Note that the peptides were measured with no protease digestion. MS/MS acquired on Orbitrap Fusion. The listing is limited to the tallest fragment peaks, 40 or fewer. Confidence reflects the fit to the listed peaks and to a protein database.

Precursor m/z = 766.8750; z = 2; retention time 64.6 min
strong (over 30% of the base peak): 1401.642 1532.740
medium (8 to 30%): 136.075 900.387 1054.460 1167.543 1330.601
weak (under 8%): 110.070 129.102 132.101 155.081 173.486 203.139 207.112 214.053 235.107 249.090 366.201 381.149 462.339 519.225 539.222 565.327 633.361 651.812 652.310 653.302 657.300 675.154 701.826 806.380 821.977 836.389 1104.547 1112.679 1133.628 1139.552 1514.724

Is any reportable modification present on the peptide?
Yes. Mods: oxidation on M2.

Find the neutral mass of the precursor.
The calculation (m/z − 1.00728) × 2 returns 1531.735 Da.

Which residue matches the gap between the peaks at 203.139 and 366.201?
The residue matching the gap of 163.062 is tyrosine (Y), residue mass 163.063.

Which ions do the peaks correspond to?
132.101 [y1], 203.139 [y2], 366.201 [y3], 633.361 [y6], 249.090 [b2], 657.300 [b6], 900.387 [b8], 1054.460 [b10], 1167.543 [b11], 1330.601 [b12], 1401.642 [b13], 836.389 [b8-CH4SO], 519.225 [b10-NH3++], 1139.552 [a11], 1532.740 [parent], 155.081 [int. PG], 207.112 [int. YA-CO], 235.107 [int. YA], 381.149 [int. HEN], 110.070 [H immonium], 136.075 [Y immonium]

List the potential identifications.
TM[Oxidation]IGTHENPGLYAL
P(correct): 99%

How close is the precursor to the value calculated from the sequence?
Theoretical m/z = 766.8743, thus error = +0.9 ppm.

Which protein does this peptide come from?
Kinesin-like protein KIF24 (KIF24, Q5T7B8), residues 322 to 335.